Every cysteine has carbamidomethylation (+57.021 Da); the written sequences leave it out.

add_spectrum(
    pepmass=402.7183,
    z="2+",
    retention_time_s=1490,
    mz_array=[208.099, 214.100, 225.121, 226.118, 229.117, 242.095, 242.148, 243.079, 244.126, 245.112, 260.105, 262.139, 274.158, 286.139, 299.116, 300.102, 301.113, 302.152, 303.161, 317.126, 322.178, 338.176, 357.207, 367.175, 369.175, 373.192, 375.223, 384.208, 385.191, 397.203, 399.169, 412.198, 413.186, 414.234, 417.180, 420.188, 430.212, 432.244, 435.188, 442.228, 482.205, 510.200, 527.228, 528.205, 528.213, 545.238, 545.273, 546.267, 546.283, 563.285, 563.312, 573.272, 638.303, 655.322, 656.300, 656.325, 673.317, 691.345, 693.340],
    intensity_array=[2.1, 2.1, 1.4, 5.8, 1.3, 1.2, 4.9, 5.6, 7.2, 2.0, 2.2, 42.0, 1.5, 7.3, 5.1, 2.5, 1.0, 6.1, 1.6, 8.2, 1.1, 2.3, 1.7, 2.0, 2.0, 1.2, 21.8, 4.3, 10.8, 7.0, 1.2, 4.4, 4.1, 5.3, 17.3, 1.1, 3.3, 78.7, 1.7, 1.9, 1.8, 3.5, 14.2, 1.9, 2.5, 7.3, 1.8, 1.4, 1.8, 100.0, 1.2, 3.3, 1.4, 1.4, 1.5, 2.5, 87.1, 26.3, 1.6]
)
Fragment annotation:
ion	m/z
b2-NH3	225.121
int LD	229.117
b2	242.148
y2-H2O	244.126
y2-NH3	245.112
int QM	260.105
y2	262.139
int GLD	286.139
int MGL	302.152
int QMG	317.126
y3-H2O	357.207
b3	373.192
y3	375.223
b4-H2O	412.198
b4-NH3	413.186
y4-H2O	414.234
int MGLD	417.180
b4	430.212
y4	432.244
y5-H2O	545.273
y5-NH3	546.267
y5	563.285
y6	691.345
Possible peptides:
#1 LQMGLDK: 0.99
Modified residues: none
Calculated monoisotopic mass: 803.4211 Da
Error: +1.1 ppm
Explained intensity: 64%
Bond coverage: 5 of 6
Residues the ladder does not order: D6-K7

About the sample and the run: Taxonomy: Caulobacter vibrioides NA1000. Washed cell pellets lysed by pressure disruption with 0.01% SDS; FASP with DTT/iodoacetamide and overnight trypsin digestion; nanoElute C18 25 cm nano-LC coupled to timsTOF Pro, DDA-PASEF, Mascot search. Protease for the digest: trypsin. Mass spectrometer used: timsTOF Pro.